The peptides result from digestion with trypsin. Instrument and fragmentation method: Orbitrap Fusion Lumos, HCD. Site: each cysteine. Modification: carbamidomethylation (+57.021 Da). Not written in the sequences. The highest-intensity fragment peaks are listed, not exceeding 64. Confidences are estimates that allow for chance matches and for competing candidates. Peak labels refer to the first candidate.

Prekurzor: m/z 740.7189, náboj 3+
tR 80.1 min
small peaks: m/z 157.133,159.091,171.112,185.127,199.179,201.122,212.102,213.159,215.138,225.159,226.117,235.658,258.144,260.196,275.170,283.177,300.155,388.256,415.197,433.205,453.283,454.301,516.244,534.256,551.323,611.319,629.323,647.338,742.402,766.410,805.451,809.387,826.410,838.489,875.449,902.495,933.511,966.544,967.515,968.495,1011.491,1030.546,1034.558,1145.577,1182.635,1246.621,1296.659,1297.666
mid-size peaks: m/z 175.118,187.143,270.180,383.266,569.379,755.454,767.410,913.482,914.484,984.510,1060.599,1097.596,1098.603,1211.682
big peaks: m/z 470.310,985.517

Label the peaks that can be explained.
immonium W 159.091, y1 175.118, a2 187.143, b2 215.138, y4(2+) 235.658, b3-H2O 415.197, b3 433.205, y4-NH3 453.283, y4 470.310, b4-H2O 516.244, b4 534.256, y5 569.379, b5-H2O 629.323, b5 647.338, b6-H2O 742.402, y6 755.454, y7-CH4SO 838.489, b7 875.449, y7 902.495, y8-CH4SO 966.544, y8 1030.546, y9 1145.577, y10 1246.621

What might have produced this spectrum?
{"TLW[Dioxidation]TILDVTDQM[Oxidation]WVPVVR": "high"}

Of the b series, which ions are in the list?
b2, b3, b4, b5 and b7.

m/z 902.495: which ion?
m/z 902.495, ion y7, the last 7 residues (MWVPVVR), charge 1+.